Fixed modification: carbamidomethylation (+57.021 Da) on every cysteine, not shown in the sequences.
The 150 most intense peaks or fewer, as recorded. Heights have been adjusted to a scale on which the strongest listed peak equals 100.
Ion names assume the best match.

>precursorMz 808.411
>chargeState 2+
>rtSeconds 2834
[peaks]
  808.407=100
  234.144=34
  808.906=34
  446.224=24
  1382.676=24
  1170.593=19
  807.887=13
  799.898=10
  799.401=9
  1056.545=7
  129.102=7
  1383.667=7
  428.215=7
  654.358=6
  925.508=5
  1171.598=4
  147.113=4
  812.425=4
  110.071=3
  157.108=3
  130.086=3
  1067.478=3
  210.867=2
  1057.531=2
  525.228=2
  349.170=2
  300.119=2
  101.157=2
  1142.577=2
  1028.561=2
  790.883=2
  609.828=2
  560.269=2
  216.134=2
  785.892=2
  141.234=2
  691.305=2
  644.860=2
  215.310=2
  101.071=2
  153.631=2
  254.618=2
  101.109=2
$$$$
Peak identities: Imm-K 101.109; y1-18 129.102; y1-17 130.086; y1 147.113; y2-18 216.134; y2 234.144; int. PN(deam)S 300.119; y3 349.170; y4-18 428.215; y4 446.224; y5 560.269; b6 654.358; y6 691.305; p-18^2+ 799.401; p-17^2+ 799.898; p^2+ 808.407; p^2+ isotope 808.906; b8 812.425; b9 925.508; a10 1028.561; b10 1056.545; b11 1170.593; b11 isotope 1171.598; b13 1382.676; b13 isotope 1383.667
Top hit: RPITADSALMNPN(deam)SK
Probability correct: 0.99
Mods: deamidation on N13
Calculated monoisotopic mass: 1614.8036 Da
Matched intensity: 87%
Backbone bonds with an ion: 8 of 14
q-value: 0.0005
Species: Marchantia polymorpha
Observed mass: 1614.807 Da
Residues whose order the peaks leave open: R1-D6, S7-A8

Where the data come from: Derived from Marchantia polymorpha. The sample: run type: fraction series; material: thallus with rhizoids; pooled conditions: Tak-1, Tak-2, Mpfer-1, Mpmri-1; extract: strong cation exchange fractionation; fraction: SCX fraction 8. The protein sample was treated with trypsin for digestion. Fragmentation by HCD; spectra measured on Q Exactive Plus.